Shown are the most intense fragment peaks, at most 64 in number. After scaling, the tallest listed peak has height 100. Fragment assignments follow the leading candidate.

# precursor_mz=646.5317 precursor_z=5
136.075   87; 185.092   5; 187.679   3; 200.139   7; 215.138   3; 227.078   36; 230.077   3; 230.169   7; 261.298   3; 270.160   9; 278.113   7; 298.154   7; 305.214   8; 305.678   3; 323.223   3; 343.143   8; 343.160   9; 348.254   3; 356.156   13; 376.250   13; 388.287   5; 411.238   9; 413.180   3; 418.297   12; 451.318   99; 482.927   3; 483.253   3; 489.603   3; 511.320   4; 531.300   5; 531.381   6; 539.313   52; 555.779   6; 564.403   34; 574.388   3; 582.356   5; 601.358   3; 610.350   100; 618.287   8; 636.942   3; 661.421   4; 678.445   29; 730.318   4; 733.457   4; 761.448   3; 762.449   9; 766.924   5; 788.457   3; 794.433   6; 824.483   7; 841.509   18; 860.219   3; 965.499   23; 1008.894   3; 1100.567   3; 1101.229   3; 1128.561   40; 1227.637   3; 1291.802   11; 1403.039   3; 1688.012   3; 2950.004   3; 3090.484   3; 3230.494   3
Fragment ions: 451.318 -> y1 | 564.403 -> y2 | 678.445 -> y3 | 841.509 -> y4 | 376.250 -> b1 | 539.313 -> b2 | 610.350 -> b3 | 794.433 -> b5 | 965.499 -> b7 | 1128.561 -> b8 | 1227.637 -> b9 | 661.421 -> y3-NH3 | 824.483 -> y4-NH3 | 348.254 -> a1 | 511.320 -> a2 | 582.356 -> a3 | 1100.567 -> a8 | 185.092 -> internal-PS | 230.077 -> internal-DN | 278.113 -> internal-NY | 343.160 -> internal-LDN | 356.156 -> internal-PSGN | 618.287 -> internal-PSGNYV | 136.075 -> imm Y | 305.214 -> tag ion
ID: (+304.21)-AYAPSGNYVAC(+57.02)GGLDNIC(+57.02)SIYNLK(+304.21) (prob. 0.90)
PTMs: a TMTpro tag on the N-terminus, carbamidomethylation on C11, carbamidomethylation on C18 and a TMTpro tag on K24; Chemical formula: C130[13C]14H224N32[15N]4O43S2; Monoisotopic mass: 3227.6241 Da; Share of listed intensity explained: 73%; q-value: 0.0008; Neutral mass: 3227.622 Da; Cleavage: one end was not made by the enzyme; Residues the ladder does not order: P4-S5, G6-N7, A10-I20

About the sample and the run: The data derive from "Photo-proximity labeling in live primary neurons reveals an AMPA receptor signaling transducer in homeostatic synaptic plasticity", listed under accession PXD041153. Sample origin: Rattus norvegicus. The digestion used trypsin. Source instrument: Orbitrap Exploris 480. The peak lists were processed by MaxQuant, which moves fragments of known charge to their 1+ m/z.